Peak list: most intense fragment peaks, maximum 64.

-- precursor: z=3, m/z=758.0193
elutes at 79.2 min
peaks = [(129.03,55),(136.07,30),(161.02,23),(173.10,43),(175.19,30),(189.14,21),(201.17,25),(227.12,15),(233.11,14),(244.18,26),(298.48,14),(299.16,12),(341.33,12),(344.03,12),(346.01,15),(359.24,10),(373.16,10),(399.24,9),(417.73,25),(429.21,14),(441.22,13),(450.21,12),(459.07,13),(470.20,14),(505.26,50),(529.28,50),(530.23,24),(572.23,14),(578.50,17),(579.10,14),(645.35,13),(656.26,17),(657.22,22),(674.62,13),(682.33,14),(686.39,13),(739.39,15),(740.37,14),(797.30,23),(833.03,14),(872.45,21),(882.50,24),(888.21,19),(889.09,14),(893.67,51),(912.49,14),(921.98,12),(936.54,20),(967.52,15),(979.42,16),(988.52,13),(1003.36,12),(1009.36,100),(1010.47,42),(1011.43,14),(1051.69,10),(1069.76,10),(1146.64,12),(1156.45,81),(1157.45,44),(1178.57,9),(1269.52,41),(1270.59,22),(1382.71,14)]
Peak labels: 175.19: y1+, 450.21: y3+, 682.33: y5+, 797.30: y6+, 399.24: y6++, 1009.36: y8+, 505.26: y8++, 1156.45: y9+, 1269.52: y10+, 1382.71: y11+, 189.14: b2+, 1003.36: b10+, 739.39: y12-H2O++, 161.02: a2+, 1010.47: y8+ M+1, 1157.45: y9+ M+1, 1270.59: y10+ M+1
Proposed peptides: {"TSGSVDDDLIIFPDDCEFKR": "99%"}
Calculated mass: 2271.0365 Da
Mass error: -0.2 ppm
Share of listed intensity explained: 39%
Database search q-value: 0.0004
Organism: Xenopus laevis
Measured neutral mass: 2271.036 Da
Order taken from the database: T1-S2, G3-L9, P13-D14, C16-E17, F18-K19

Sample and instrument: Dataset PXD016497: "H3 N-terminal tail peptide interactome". Source organism: Xenopus laevis. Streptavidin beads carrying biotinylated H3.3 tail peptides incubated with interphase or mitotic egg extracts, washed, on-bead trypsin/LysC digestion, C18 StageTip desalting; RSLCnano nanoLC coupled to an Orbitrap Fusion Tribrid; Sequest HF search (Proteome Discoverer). The sample: material: egg extract; extract: biotinylated H3.3 N-terminal tail peptide pull-down, streptavidin beads. Protease for the digest: trypsin. Fragmentation method: HCD. MS2 resolution: low (0.5 m/z tolerance).